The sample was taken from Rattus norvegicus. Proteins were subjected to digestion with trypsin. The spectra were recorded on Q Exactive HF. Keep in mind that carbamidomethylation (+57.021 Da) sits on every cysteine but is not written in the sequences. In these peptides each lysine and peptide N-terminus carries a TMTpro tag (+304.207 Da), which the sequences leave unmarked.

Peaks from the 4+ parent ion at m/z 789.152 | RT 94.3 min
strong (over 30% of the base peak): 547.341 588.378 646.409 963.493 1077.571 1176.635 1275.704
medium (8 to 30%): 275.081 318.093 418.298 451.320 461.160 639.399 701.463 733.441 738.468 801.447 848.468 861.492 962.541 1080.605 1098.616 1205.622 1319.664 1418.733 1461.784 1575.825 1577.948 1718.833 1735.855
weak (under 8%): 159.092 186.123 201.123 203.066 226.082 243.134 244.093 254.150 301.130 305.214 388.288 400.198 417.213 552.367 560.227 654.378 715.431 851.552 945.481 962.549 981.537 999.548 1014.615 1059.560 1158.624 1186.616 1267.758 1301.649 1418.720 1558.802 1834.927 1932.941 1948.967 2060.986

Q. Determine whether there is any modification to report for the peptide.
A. No modification to report.

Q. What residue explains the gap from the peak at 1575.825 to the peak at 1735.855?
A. The residue mass of cysteine (C) with carbamidomethylation is 160.031, which matches the gap of 160.030.

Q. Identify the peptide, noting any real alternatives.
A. LEVSDDLENVCNWVVDTCLHK 99%

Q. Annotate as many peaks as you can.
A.
159.09  imm. W
203.07  SD internal
226.08  EN-H2O internal
243.13  LE internal
244.09  EN internal
275.08  CN internal
301.13  NW internal
305.21  cleaved tag
318.09  SDD internal
400.20  NWV internal
418.30  b1
451.32  y1
461.16  CNW internal
547.34  b2
560.23  VCNW internal
588.38  y2
646.41  b3
701.46  y3
715.43  b4-H2O
733.44  b4
848.47  b5
861.49  y4
945.48  b6-H2O
962.54  y5
963.49  b6
1059.56  y6-H2O
1077.57  y6
1158.62  y7-H2O
1176.64  y7
1205.62  b8
1275.70  y8
1301.65  b9-H2O
1319.66  b9
1418.73  b10
1461.78  y9
1558.80  y10-NH3
1575.83  y10
1718.83  y11-NH3
1735.86  y11
1834.93  y12
1948.97  y13
2060.99  y14-NH3